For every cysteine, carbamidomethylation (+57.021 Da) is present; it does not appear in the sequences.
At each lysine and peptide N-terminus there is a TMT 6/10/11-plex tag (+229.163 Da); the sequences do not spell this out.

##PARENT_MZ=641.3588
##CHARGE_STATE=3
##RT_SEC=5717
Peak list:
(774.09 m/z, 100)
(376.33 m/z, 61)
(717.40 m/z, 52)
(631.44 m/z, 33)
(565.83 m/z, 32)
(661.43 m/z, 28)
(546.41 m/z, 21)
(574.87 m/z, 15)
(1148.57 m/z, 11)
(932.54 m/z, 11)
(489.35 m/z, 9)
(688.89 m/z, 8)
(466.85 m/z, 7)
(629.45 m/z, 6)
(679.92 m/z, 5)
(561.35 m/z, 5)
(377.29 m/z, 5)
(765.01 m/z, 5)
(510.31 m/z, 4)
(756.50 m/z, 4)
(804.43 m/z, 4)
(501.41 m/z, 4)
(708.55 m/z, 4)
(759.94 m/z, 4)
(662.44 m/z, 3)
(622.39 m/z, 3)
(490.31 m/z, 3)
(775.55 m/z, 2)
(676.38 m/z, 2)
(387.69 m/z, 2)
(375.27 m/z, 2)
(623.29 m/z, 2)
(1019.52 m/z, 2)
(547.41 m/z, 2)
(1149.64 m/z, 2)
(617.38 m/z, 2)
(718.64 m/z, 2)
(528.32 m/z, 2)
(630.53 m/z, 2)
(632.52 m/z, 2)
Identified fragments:
376.33,y1
489.35,y2
546.41,y3
661.43,y4
387.69,y5²⁺
377.29,b1
561.35,b3
676.38,b4
804.43,b5
932.54,b6
466.85,b6²⁺
1019.52,b7
510.31,b7²⁺
1148.57,b8
574.87,b8²⁺
631.44,b9²⁺
688.89,b10²⁺
774.09,b12²⁺
756.50,y5-H2O
501.41,b7-H2O²⁺
565.83,b8-H2O²⁺
622.39,b9-H2O²⁺
679.92,b10-H2O²⁺
547.41,y3 isotope
662.44,y4 isotope
1149.64,b8 isotope
Match: FLADQQSEIDGLK - 99%
Calculated monoisotopic mass: 1921.0562 Da | Precursor mass error: -0.9 ppm | Bond coverage: 11 of 12 | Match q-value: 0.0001 | From protein: Nucleoprotein TPR (TPR, P12270) | Order taken from the database: L2-A3

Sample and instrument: The analysed material came from Homo sapiens. Conditions of this sample: fraction: 5. Proteolytic enzyme: trypsin. MS/MS on Orbitrap Fusion Lumos, fragmentation by CID. The fragment scans are low resolution (about ±0.5 m/z).